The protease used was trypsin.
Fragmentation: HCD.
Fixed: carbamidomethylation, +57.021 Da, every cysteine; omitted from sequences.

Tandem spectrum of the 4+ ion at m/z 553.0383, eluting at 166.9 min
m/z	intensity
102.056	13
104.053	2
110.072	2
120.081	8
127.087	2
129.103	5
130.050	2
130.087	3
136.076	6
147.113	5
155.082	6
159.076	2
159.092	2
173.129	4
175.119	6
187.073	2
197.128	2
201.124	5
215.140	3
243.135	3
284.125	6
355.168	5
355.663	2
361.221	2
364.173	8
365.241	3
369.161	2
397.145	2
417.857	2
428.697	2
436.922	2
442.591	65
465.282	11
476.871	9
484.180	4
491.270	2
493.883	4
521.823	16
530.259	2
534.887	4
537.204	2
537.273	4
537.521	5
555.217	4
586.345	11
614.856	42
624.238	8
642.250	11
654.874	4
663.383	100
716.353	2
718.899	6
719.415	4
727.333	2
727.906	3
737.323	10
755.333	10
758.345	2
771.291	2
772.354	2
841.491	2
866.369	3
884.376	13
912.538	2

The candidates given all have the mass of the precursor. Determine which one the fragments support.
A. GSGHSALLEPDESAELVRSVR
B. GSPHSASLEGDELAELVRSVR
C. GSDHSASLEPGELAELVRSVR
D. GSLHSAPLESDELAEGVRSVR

C
Match counts for b and y ions: 4 for A, 6 for B, 16 for C and 2 for D.

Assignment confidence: 0.99
Peak annotations: {"175.12": "y1", "361.22": "y3", "365.24": "y6++", "465.28": "y8++", "521.82": "y9++", "586.35": "y10++", "614.86": "y11++", "663.38": "y12++", "442.59": "y12+++", "727.91": "y13++", "397.15": "b4", "484.18": "b5", "555.22": "b6", "642.25": "b7", "755.33": "b8", "884.38": "b9", "841.49": "y7-NH3", "654.87": "y12-NH3++", "718.90": "y13-H2O++", "537.20": "b6-H2O", "624.24": "b7-H2O", "737.32": "b8-H2O", "369.16": "b8-H2O++", "866.37": "b9-H2O", "127.09": "int. PG-CO", "155.08": "int. PG", "159.08": "int. SA", "173.13": "int. SL-CO", "187.07": "int. GE", "201.12": "int. SL", "215.14": "int. LE-CO", "243.14": "int. LE", "284.13": "int. EPG", "102.06": "imm E", "110.07": "imm H"}